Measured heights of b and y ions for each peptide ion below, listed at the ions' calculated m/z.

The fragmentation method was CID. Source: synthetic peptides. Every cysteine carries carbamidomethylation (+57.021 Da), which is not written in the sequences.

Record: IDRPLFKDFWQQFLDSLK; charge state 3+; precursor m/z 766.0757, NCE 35
229.118 3 b2
260.197 6 y2
288.174 4 y5^2
298.182 5 b5^2
347.229 24 y3
361.708 3 y6^2
385.219 15 b3
462.256 22 y4
482.272 5 b4
493.277 24 b8^2
566.811 11 b9^2
575.340 21 y5
595.356 24 b5
656.340 12 y10^2
659.851 31 b10^2
713.854 14 y11^2
722.408 100 y6
723.880 68 b11^2
742.425 48 b6
777.901 7 y12^2
787.909 7 b12^2
850.467 36 y7
851.435 12 y13^2
861.444 17 b13^2
870.520 14 b7
907.977 5 y14^2
917.986 22 b14^2
956.504 30 y15^2
975.499 57 b15^2
978.525 36 y8
985.547 15 b8
1019.015 20 b16^2
1034.554 12 y16^2
1092.068 10 y17^2
1132.615 15 b9
1164.605 20 y9
1311.673 10 y10
1318.694 4 b10
1426.700 6 y11
1446.753 2 b11
1574.811 1 b12
1721.880 1 b13

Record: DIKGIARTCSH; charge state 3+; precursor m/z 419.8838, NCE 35
156.077 10 y1
179.110 1 b3^2
202.073 3 y3^2
229.118 5 b2
243.109 2 y2
264.163 1 b5^2
299.682 1 b6^2
330.648 1 y5^2
357.213 1 b3
366.166 8 y6^2
377.732 2 b7^2
403.139 1 y3
414.235 29 b4
422.708 1 y7^2
428.256 1 b8^2
451.219 100 y8^2
504.187 3 y4
508.271 2 b9^2
515.267 92 y9^2
527.319 1 b5
551.787 4 b10^2
571.809 2 y10^2
598.356 1 b6
660.288 1 y5
731.325 1 y6
754.457 1 b7
844.409 1 y7
855.505 1 b8
901.431 2 y8

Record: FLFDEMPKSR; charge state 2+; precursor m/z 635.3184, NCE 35
261.160 15 b2
262.151 5 y2
309.673 1 y5^2
374.195 6 y6^2
390.246 3 y3
408.228 5 b3
431.708 7 y7^2
487.299 59 y4
504.747 1 b8^2
505.242 100 y8^2
523.255 10 b4
548.263 1 b9^2
561.784 12 y9^2
618.339 34 y5
652.298 3 b5
747.382 27 y6
783.338 6 b6
862.409 41 y7
880.391 1 b7
1008.486 1 b8
1009.477 54 y8
1095.518 3 b9
1122.561 1 y9

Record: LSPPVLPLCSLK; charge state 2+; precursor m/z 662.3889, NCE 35
201.123 1 b2
260.197 1 y2
298.176 1 b3
347.229 1 y3
395.229 1 b4
465.278 1 y8^2
494.297 1 b5
507.260 1 y4
513.804 1 y9^2
562.331 100 y10^2
605.847 1 y11^2
607.381 1 b6
620.344 1 y5
704.434 1 b7
717.396 1 y6
817.518 1 b8
830.480 1 y7
929.549 1 y8
977.549 1 b9
1026.602 1 y9
1064.581 1 b10
1123.654 1 y10
1177.665 1 b11
1210.686 1 y11

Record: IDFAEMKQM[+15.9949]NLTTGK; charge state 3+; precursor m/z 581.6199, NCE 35
204.134 1 y2
229.118 9 b2
260.160 1 y5^2
305.182 1 y3
317.182 1 y6^2
376.187 5 b3
390.700 1 y7^2
406.230 4 y4
418.205 1 b7^2
447.224 4 b4
454.729 2 y8^2
482.234 2 b8^2
518.776 9 y9^2
519.314 4 y5
555.752 3 b9^2
576.266 1 b5
584.297 1 y10^2
612.773 2 b10^2
633.357 4 y6
648.818 21 y11^2
669.315 2 b11^2
684.336 32 y12^2
707.307 3 b6
719.839 1 b12^2
757.871 100 y13^2
770.363 2 b13^2
780.392 2 y7
798.873 1 b14^2
815.384 29 y14^2
835.402 1 b7
908.451 1 y8
963.460 1 b8
1036.546 1 y9
1167.586 1 y10
1296.629 1 y11
1337.623 1 b11

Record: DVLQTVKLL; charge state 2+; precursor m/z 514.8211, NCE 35
215.103 16 b2
245.186 43 y2
287.202 1 y5^2
328.187 15 b3
351.231 1 y6^2
373.281 28 y3
392.732 34 b7^2
407.773 40 y7^2
449.274 42 b8^2
456.245 12 b4
457.308 4 y8^2
472.349 13 y4
557.293 10 b5
573.397 30 y5
656.361 75 b6
701.456 26 y6
784.456 35 b7
814.540 24 y7
897.540 100 b8
913.608 1 y8

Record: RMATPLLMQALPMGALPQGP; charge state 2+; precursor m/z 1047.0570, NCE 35
398.203 32 y4
460.234 2 b4
511.287 6 y5
639.346 1 y7
670.370 4 b6
756.398 2 b14^2
783.455 8 b7
791.917 9 b15^2
867.439 100 y9
896.985 7 b17^2
914.495 11 b8
961.015 8 b18^2
980.523 12 y10
989.525 14 b19^2

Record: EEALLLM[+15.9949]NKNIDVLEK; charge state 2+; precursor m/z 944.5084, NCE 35
276.155 8 y2
330.130 12 b3
389.239 35 y3
443.214 17 b4
479.782 4 y8^2
488.308 69 y4
536.803 9 y9^2
556.298 22 b5
603.335 40 y5
610.321 15 y10^2
643.345 28 b11^2
666.863 28 y11^2
669.382 22 b6
700.858 37 b12^2
716.419 25 y6
723.405 45 y12^2
750.392 30 b13^2
779.947 51 y13^2
806.934 28 b14^2
815.466 95 y14^2
816.417 31 b7
830.462 50 y7
871.456 53 b15^2
879.987 73 y15^2
930.460 31 b8
958.557 29 y8
1058.555 28 b9
1072.600 68 y9
1172.598 21 b10
1219.635 57 y10
1285.682 38 b11
1332.719 63 y11
1400.709 100 b12
1445.803 34 y12
1499.777 42 b13
1558.887 5 y13
1612.861 45 b14
1741.904 36 b15
1758.967 5 y15

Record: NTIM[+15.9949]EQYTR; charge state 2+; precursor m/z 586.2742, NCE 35
175.119 4 y1
216.098 15 b2
276.167 16 y2
284.148 2 y4^2
329.182 17 b3
422.187 4 y6^2
439.230 26 y3
476.217 13 b4
478.729 49 y7^2
529.253 21 y8^2
567.289 15 y4
605.260 5 b5
696.331 32 y5
733.319 9 b6
843.367 100 y6
896.382 8 b7
956.451 58 y7
997.430 4 b8
1057.498 1 y8